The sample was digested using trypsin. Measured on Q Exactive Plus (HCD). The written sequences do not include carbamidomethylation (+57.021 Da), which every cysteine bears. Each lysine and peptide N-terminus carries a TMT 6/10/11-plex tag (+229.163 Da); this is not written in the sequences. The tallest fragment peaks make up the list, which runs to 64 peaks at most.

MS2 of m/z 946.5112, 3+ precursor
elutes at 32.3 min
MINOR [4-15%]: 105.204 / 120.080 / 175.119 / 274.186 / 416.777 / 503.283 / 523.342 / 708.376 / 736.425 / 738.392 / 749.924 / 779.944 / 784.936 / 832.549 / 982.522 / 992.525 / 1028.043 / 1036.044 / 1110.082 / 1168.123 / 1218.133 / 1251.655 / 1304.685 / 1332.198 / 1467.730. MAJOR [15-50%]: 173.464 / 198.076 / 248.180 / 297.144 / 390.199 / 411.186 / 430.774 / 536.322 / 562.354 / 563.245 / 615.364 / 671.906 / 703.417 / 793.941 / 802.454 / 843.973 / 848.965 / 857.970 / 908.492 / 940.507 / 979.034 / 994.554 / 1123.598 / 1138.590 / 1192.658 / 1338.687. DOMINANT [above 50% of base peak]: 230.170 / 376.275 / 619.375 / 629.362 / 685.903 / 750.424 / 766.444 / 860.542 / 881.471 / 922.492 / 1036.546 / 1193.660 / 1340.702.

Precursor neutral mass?
(m/z − 1.00728) × 3 = 2836.512 Da.

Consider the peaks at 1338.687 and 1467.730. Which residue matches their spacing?
The gap amounts to 129.043; the matching residue is glutamate (E) at residue mass 129.043.

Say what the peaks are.
376.275 = y1 +K; 562.354 = y2 +W; 619.375 = y3 +G; 766.444 = y4 +F; 881.471 = y5 +D; 994.554 = y6 +L; 1123.598 = y7 +E; 1251.655 = y8 +Q; 1338.687 = y9 +S; 1467.730 = y10 +E; 1168.123 = y16++; 390.199 = b1 +C; 503.283 = b2 +L; 860.542 = b3 +K; 430.774 = b3++; 536.322 = b6++ +PGG; 629.362 = b7++ +W; 685.903 = b8++ +L; 750.424 = b9++ +E; 793.941 = b10++ +S; 857.970 = b11++ +Q; 922.492 = b12++ +E; 979.034 = b13++ +L; 1036.546 = b14++ +D; 1110.082 = b15++ +F; 1138.590 = b16++ +G; 784.936 = b10-H2O++; 848.965 = b11-H2O++; 832.549 = a3; 940.507 = p-H2O+++; 120.080 = F immonium; 230.170 = intact tag

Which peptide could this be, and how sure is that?
CLKPGGWLESQELDFGWK - almost certain

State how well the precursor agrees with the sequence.
Against the calculated m/z of 946.5136, the error is -2.6 ppm.

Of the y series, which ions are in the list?
y1, y2, y3, y4, y5, y6, y7, y8, y9, y10 and y16.

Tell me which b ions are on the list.
b1, b2, b3, b6, b7, b8, b9, b10, b11, b12, b13, b14, b15 and b16.

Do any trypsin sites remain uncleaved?
The peptide contains none.